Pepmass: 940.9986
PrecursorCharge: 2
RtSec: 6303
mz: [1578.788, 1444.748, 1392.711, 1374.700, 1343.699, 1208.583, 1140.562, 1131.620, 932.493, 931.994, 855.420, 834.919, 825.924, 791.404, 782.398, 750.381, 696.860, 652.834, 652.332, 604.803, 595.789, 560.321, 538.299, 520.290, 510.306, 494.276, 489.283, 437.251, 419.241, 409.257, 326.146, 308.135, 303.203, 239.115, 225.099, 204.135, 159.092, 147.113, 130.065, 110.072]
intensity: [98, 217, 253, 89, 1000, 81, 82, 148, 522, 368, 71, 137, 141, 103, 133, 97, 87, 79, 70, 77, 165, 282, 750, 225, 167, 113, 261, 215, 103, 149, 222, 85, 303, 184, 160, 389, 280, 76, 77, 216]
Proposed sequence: VLSHTPDGATQTIAWVGK 99%
Molecular formula: C84H133N23O26 | Mass error: +1.8 ppm | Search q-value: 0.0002 | Peptide ends: one end was not made by the enzyme | Order not shown by the fragments: V1-L2, P6-D7, G8-T12
Assigned peaks:
m/z 147.113: y1
m/z 204.135: y2
m/z 303.203: y3
m/z 489.283: y4
m/z 560.321: y5
m/z 1131.620: y11
m/z 1343.699: y13
m/z 1444.748: y14
m/z 791.404: y15^2+
m/z 834.919: y16^2+
m/z 437.251: b4
m/z 538.299: b5
m/z 750.381: b7
m/z 1208.583: b12
m/z 604.803: b12^2+
m/z 1392.711: b14
m/z 696.860: b14^2+
m/z 1578.788: b15
m/z 782.398: y15-18^2+
m/z 825.924: y16-18^2+
m/z 419.241: b4-18
m/z 520.290: b5-18
m/z 595.789: b12-18^2+
m/z 652.332: b13-18^2+
m/z 652.834: b13-17^2+
m/z 1374.700: b14-18
m/z 409.257: a4
m/z 510.306: a5
m/z 931.994: p-18^2+
m/z 932.493: p-17^2+
m/z 225.099: int(SH)
m/z 239.115: int(HT)
m/z 308.135: int(SHT-18)
m/z 326.146: int(SHT)
m/z 110.072: imm. H
m/z 159.092: imm. W

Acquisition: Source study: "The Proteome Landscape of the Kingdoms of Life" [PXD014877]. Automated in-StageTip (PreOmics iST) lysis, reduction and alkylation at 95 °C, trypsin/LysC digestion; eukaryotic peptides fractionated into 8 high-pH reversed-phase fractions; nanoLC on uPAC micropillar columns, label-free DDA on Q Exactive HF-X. Proteolytic enzyme: trypsin. Fragmentation was done with HCD.